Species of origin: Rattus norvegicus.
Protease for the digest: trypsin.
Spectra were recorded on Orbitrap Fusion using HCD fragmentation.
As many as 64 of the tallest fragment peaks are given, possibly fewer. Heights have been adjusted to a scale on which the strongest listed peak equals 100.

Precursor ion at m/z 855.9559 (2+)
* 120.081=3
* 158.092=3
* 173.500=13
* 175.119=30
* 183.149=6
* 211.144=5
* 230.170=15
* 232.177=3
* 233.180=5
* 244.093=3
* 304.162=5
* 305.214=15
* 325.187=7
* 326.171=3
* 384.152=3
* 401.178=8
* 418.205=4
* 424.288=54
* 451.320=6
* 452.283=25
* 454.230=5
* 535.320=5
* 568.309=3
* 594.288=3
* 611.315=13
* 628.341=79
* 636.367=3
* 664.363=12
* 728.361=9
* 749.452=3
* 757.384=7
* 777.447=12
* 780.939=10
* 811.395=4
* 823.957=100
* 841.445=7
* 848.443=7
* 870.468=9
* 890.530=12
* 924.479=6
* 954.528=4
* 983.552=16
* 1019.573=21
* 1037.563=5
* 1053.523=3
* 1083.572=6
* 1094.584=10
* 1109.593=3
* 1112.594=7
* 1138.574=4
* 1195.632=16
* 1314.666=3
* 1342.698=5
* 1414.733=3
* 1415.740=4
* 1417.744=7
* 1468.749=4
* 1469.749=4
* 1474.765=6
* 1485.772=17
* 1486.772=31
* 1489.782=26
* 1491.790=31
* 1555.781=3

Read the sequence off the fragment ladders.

With m/z 855.9559 and charge 2+, the precursor has a neutral mass of 1709.897 Da.

y ions: C-terminus first, starting mass water plus a proton (19.018):
y1 175.119: +156.101 = R
y2 304.162: +129.043 = E
y3 418.205: +114.043 = N
y5 628.341: +210.136 = a gap that fits L/I + P (order open)
y6 757.384: +129.043 = E
y7 870.468: +113.084 = L/I
y8 983.552: +113.084 = L/I
y9 1112.594: +129.042 = E
The gap from the last y ion to the whole peptide (MH+) is 598.31, which corresponds to a gap that fits F + M(+15.99), or M + Y, after taking off the terminal +304.21 (order open)

b ladder as read from the N-terminus, with a proton (1.007) as the base:
b1 452.283: +451.276 = F with the terminal +304.21
b3 728.361: +276.078 = a gap that fits E + M(+15.99) (order open)
b4 841.445: +113.084 = L/I
b5 954.528: +113.083 = L/I
b6 1083.572: +129.044 = E

Given the precursor mass, the b ion at 452.283 and the y ion at 1112.594 break bonds that are 147.03 apart: M(+15.99)

So far the sequence reads (+304.21)-FM(+15.99)ELLE[gap 210.136]NER, with masses in place of the unread parts. I and L are not distinguished.

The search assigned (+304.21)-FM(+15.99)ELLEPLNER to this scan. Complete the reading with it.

210.136: PL, 210.137 by calculation
Total: 1709.898 Da calculated, 1709.897 Da from the precursor.

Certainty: firm, 99%
Fragment ions: imm F at 120.08, y(1)-NH3 at 158.09, y(1) at 175.12, y(2) at 304.16, cleaved tag at 305.21, internal-PLN at 325.19, y(3)-NH3 at 401.18, y(3) at 418.21, a(1) at 424.29, b(1) at 452.28, internal-EPLN at 454.23, b(2)-CH4SO at 535.32, y(5)-NH3 at 611.32, y(5) at 628.34, b(3)-CH4SO at 664.36, b(3) at 728.36, y(6) at 757.38, b(4)-CH4SO at 777.45, p-CH4SO^2 at 823.96, b(4) at 841.45, y(7) at 870.47, b(5)-CH4SO at 890.53, b(5) at 954.53, y(8) at 983.55, b(6)-CH4SO at 1019.57, b(6) at 1083.57, y(9)-H2O at 1094.58, y(9) at 1112.59, y(10)-CH4SO at 1195.63